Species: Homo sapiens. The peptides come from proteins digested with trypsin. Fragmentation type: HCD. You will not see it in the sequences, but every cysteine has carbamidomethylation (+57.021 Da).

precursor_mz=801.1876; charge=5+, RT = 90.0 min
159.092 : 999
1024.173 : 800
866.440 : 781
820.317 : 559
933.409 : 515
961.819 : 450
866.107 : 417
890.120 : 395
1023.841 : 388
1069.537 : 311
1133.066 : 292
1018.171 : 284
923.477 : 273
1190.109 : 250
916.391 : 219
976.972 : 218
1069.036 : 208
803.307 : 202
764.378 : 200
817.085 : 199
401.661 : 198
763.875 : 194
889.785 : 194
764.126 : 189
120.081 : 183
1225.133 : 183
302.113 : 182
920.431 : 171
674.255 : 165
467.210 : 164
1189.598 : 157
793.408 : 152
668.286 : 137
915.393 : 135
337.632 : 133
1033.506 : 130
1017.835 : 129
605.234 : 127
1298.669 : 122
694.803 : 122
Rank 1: M(ox)QGTNGSQIWDTAFAIQALLEAGGHHRPEFSSCLQK
Conf.: 0.90
Mods: oxidation on M1; Mass error: +1.7 ppm; Intensity explained: 84%; Source protein: Lanosterol synthase (LSS, P48449); Residues: 378-413; Neutral mass: 4000.902 Da; Residues whose order the peaks leave open: M1-G6, S7-Q8, E21-K36
Fragment annotation: Imm-W 159.092, y27^3 13C 1024.173, y23^3 13C 866.440, b8 820.317, b9 933.409, y26^3 961.819, y23^3 866.107, y24^3 13C 890.120, y27^3 1023.841, y19^2 13C 1069.537, y20^2 1133.066, y25^3 923.477, y21^2 13C 1190.109, b9-NH3 916.391, y17^2 976.972, y19^2 1069.036, b8-NH3 803.307, y22^3 817.085, y24^3 889.785, Imm-F 120.081, y22^2 1225.133, int(WD) 302.113, y16^2 920.431, b7-H2O 674.255, y21^2 1189.598, y21^3 793.408, b9-H2O 915.393, y18^2 1033.506, b6 605.234, y23^2 1298.669